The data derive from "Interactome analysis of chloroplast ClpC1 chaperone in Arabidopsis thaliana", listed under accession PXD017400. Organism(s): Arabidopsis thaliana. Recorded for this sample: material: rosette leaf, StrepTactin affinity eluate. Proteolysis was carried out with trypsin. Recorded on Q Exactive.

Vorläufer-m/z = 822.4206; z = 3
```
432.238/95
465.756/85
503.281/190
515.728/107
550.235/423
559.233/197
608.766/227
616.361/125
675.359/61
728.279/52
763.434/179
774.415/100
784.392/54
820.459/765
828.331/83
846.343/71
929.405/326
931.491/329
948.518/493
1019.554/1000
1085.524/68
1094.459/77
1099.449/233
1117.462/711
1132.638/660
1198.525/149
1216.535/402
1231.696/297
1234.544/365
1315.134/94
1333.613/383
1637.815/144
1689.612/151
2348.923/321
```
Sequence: TN(deam)DLAGDGTTTSVVLAQGFIAEGVK (confidence 0.80)
Ions assigned:
432.238	y(4)+
503.281	y(5)+
616.361	y(6)+
763.434	y(7)+
820.459	y(8)+
948.518	y(9)+
1019.554	y(10)+
1132.638	y(11)+
1231.696	y(12)+
846.343	b(9)+
1234.544	b(13)+
1333.613	b(14)+
931.491	y(9)-NH3+
465.756	y(9)-H2O++
728.279	b(8)-NH3+
828.331	b(9)-H2O+
1117.462	b(12)-H2O+
1216.535	b(13)-H2O+